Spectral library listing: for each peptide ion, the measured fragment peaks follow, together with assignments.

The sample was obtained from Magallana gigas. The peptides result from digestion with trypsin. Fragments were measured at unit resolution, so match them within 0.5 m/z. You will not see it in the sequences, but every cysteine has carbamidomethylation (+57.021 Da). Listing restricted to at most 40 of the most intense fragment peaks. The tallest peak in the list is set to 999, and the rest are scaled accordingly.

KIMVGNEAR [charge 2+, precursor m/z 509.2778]
1) 242.31;50 b2+
2) 246.29;168 y2+
3) 402.47;173
4) 444.47;67
5) 452.93;177
6) 472.40;99 b4+
7) 473.33;57
8) 474.41;103
9) 477.02;64
10) 478.02;47
11) 479.13;57
12) 482.53;55
13) 485.54;56
14) 486.71;68
15) 487.55;68
16) 488.70;50
17) 490.50;70
18) 491.49;250
19) 492.51;81
20) 494.01;56
21) 497.05;77
22) 497.77;60
23) 500.07;712 precursor-H2O++
24) 500.90;650
25) 521.26;61
26) 546.30;381 y5+
27) 547.29;101 y5+ iso1
28) 554.80;100
29) 555.50;48
30) 630.91;99
31) 645.40;322 y6+
32) 646.41;85 y6+ iso1
33) 690.42;125
34) 772.48;156 b7+
35) 773.45;65 b7+ iso1
36) 776.43;999 y7+
37) 777.41;295 y7+ iso1
38) 803.49;73
39) 889.50;404 y8+
40) 890.48;175 y8+ iso1
Confidence: 99%

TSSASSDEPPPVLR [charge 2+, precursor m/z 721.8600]
1) 306.26;69
2) 581.43;114 y5+
3) 618.57;78
4) 627.59;286
5) 628.55;62
6) 632.37;60
7) 636.05;168
8) 658.28;55
9) 666.89;90
10) 675.36;89
11) 677.39;56
12) 678.49;999 y6+
13) 679.45;190 y6+ iso1
14) 682.73;64
15) 686.35;64
16) 689.55;62
17) 693.32;65
18) 694.29;67
19) 699.75;129
20) 700.58;66
21) 703.60;232
22) 704.38;379
23) 705.01;154
24) 708.31;131
25) 709.67;117
26) 711.34;67
27) 712.68;280 precursor-H2O++
28) 713.50;255
29) 729.30;147
30) 747.31;184 b8-H2O+
31) 765.31;252 b8+
32) 766.38;63 b8+ iso1
33) 807.52;147 y7+
34) 849.18;131
35) 892.65;130
36) 922.51;118 y8+
37) 1009.51;128 y9+
38) 1096.54;99 y10+
39) 1198.48;59
40) 1297.52;93
Confidence: 99%

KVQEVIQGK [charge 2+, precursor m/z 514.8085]
1) 175.12;60
2) 204.14;70 y2+
3) 314.30;59 y3-H2O+
4) 315.30;67 y3-NH3+
5) 332.34;64 y3+
6) 392.44;70 y7-H2O++
7) 401.31;62 y7++
8) 420.68;120
9) 445.36;138 y4+
10) 458.77;99
11) 475.93;111
12) 479.48;86
13) 482.43;122
14) 485.37;78 b4+
15) 488.61;60
16) 496.41;167
17) 497.32;427
18) 498.27;172
19) 499.63;64
20) 502.68;134
21) 503.45;88
22) 504.55;82
23) 505.64;697 precursor-H2O++
24) 506.40;999
25) 508.42;78
26) 544.37;130 y5+
27) 579.30;70
28) 584.39;94 b5+
29) 646.55;87
30) 673.43;164 y6+
31) 674.45;64 y6+ iso1
32) 697.49;136 b6+
33) 698.53;75 b6+ iso1
34) 707.06;64
35) 784.45;146 y7-NH3+
36) 801.47;390 y7+
37) 802.46;128 y7+ iso1
38) 825.48;90 b7+
39) 900.52;399 y8+
40) 901.53;154 y8+ iso1
Confidence: 99%

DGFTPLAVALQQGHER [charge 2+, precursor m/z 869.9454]
1) 498.21;180 y4+
2) 626.29;250 y5+
3) 659.99;999 y12++
4) 684.36;161 b7-H2O+
5) 710.52;240 y13++
6) 754.41;396 y6+
7) 755.48;192 y6+ iso1
8) 783.48;209
9) 801.47;140 b8+
10) 803.48;131 y15-H2O++
11) 812.37;254 y15++
12) 813.08;205
13) 817.43;379
14) 834.80;856
15) 837.63;151
16) 838.55;221
17) 843.49;127
18) 848.71;158
19) 849.60;166
20) 851.53;349
21) 852.49;428
22) 854.44;140 b9-H2O+
23) 857.25;170
24) 858.18;268
25) 860.72;499 precursor-H2O++
26) 861.49;208
27) 938.41;825 y8+
28) 939.44;290 y8+ iso1
29) 985.46;145 b10+
30) 1004.44;183
31) 1005.57;128
32) 1016.81;130
33) 1037.48;413 y9+
34) 1038.52;200 y9+ iso1
35) 1058.99;367
36) 1108.54;257 y10+
37) 1109.58;136 y10+ iso1
38) 1166.55;220
39) 1318.65;349 y12+
40) 1319.66;158 y12+ iso1
Confidence: 99%